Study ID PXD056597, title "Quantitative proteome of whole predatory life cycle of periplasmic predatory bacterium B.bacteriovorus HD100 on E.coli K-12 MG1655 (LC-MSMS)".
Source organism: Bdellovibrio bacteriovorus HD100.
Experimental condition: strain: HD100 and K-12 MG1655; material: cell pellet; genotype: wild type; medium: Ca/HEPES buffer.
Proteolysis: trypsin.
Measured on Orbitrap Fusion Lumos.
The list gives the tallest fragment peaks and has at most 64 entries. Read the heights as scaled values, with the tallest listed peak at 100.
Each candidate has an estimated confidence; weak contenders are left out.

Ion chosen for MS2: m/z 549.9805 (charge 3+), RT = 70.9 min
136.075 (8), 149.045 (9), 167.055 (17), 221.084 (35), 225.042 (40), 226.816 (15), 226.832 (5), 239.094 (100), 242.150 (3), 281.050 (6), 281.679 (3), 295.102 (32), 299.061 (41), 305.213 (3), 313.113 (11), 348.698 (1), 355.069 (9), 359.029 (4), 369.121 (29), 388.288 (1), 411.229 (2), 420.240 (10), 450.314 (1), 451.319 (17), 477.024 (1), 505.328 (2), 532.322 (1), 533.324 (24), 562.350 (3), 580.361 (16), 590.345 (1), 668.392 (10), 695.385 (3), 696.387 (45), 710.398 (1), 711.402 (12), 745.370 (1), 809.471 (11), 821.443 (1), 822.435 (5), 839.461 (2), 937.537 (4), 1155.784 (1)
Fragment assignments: 451.32: y1 +K(tmtpro) | 580.36: y2 +E | 711.40: y3 +M | 839.46: y4 +Q | 420.24: b1 +(tmtpro)-D | 533.32: b2 +L | 696.39: b3 +Y | 809.47: b4 +L | 937.54: b5 +Q | 562.35: y2-H2O | 281.68: y2-H2O 2+ | 821.44: y4-H2O | 822.44: y4-NH3 | 411.23: y4-H2O 2+ | 505.33: a2 | 668.39: a3 | 136.08: imm(Y) | 305.21: cleaved tag
Sequences that fit: {"(tmtpro)-DLYLQMEK(tmtpro)": "99%"}
Calculated mass: 1646.9199 Da | Intensity explained: 32% | Bonds covered: 7 of 7 | From protein: Haem-binding uptake Tiki superfamily ChaN domain-containing protein (Bd2106, Q6MLA7) | Neutral mass: 1646.920 Da | Residues the ladder does not order: none